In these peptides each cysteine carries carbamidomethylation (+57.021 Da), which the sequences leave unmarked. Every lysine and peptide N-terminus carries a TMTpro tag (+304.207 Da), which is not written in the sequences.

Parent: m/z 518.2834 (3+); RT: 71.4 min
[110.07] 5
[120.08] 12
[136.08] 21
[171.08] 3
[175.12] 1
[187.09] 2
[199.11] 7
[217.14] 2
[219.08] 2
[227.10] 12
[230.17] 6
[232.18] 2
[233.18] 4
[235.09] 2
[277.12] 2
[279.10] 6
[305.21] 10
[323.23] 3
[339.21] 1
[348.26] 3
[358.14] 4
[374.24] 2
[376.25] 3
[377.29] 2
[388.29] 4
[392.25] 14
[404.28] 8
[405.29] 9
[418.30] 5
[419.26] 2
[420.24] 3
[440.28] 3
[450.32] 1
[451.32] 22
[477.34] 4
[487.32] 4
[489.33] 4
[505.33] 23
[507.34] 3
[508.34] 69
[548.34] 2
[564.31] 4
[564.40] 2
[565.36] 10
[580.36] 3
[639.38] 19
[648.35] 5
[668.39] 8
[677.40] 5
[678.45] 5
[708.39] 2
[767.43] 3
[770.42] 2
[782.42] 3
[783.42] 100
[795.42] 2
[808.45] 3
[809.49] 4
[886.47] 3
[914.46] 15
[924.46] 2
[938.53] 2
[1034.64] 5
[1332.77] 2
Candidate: SIYDMMGK, 99%
Precursor error: -0.2 ppm; Cleavages seen: 7 of 7; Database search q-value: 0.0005; Precursor neutral mass: 1551.828 Da
What each peak is: 783.42 = b4+ | 508.34 = y2+ | 505.33 = b2+ | 451.32 = y1+ | 136.08 = Imm-Y | 639.38 = y3+ | 914.46 = b5+ | 392.25 = b1+ | 305.21 = whole tag | 668.39 = b3+ | 279.10 = int YD | 477.34 = a2+ | 487.32 = b2-H2O+ | 886.47 = a5+ | 770.42 = y4+

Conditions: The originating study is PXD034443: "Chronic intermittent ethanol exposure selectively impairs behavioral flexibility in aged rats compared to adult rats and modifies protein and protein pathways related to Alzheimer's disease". Source species: Rattus norvegicus. Sample details: material: hippocampus; time: aged (70 weeks old at start); tmt mix: ethanol gavage and water gavage rats; fraction: 12. The proteins had been digested by trypsin. Instrument used: Q Exactive HF.